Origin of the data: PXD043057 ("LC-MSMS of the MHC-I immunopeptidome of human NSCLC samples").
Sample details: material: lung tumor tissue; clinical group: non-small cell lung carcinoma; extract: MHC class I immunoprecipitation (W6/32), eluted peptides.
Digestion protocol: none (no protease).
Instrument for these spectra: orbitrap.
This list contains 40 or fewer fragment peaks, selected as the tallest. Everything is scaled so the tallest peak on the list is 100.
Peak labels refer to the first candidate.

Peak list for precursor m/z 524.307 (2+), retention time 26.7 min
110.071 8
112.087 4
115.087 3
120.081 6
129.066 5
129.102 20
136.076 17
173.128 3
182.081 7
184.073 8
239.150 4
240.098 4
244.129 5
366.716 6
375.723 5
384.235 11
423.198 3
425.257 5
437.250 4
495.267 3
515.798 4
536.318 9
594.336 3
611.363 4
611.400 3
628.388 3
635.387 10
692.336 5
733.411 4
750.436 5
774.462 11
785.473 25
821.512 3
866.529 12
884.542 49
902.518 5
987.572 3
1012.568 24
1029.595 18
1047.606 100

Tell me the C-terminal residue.
Y = tyrosine.

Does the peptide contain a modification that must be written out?
No, none to report.

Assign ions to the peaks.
{"182.081": "y1", "437.250": "y3", "536.318": "y4", "635.387": "y5", "611.363": "b5", "384.235": "b6^2+", "866.529": "b7", "774.462": "y6-NH3", "902.518": "y7-NH3", "240.098": "b2-NH3", "495.267": "b4-NH3", "594.336": "b5-NH3", "750.436": "b6-NH3", "375.723": "b6-NH3^2+", "425.257": "b7-NH3^2+", "515.798": "p-NH3^2+", "1047.606": "p", "112.087": "Imm-R-NH3", "136.076": "Imm-Y"}

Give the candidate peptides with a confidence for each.
QQRVVRVY
ID confidence: almost certain
Alternative assignments: n/a

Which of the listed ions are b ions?
b5, b6 and b7.

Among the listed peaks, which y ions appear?
y1, y3, y4 and y5.

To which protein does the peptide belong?
Transmembrane protein 161A (TMEM161A, Q9NX61), residues 361 to 368.

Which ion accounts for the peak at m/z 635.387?
Assignment for m/z 635.387: y5, i.e. the last 5 residues (VVRVY), charge 1+.